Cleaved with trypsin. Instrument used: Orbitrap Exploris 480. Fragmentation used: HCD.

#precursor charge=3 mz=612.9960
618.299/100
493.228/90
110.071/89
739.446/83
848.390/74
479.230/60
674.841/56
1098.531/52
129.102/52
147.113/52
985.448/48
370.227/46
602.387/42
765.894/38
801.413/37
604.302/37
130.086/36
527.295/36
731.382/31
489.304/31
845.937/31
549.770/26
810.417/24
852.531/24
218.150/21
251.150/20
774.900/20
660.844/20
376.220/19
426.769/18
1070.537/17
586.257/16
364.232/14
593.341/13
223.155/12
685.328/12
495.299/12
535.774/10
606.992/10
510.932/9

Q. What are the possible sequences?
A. AADGRDVYHIHIISAAK 0.99

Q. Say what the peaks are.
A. 618.299 = b11²⁺, 493.228 = b9²⁺, 110.071 = immonium H, 739.446 = y7, 848.390 = b8, 674.841 = b12²⁺, 1098.531 = b10, 129.102 = y1-H2O, 147.113 = y1, 985.448 = b9, 370.227 = y7²⁺, 602.387 = y6, 765.894 = b14-H2O²⁺, 801.413 = b15-H2O²⁺, 130.086 = y1-NH3, 527.295 = y14³⁺, 731.382 = b13²⁺, 489.304 = y5, 845.937 = b16²⁺, 549.770 = b10²⁺, 810.417 = b15²⁺, 852.531 = y8, 218.150 = y2, 251.150 = int(HI), 774.900 = b14²⁺, 376.220 = y4, 426.769 = y8²⁺, 1070.537 = a10, 586.257 = b6, 364.232 = int(IHI), 223.155 = int(HI-CO), 685.328 = b7, 495.299 = y9²⁺, 606.992 = prec-H2O³⁺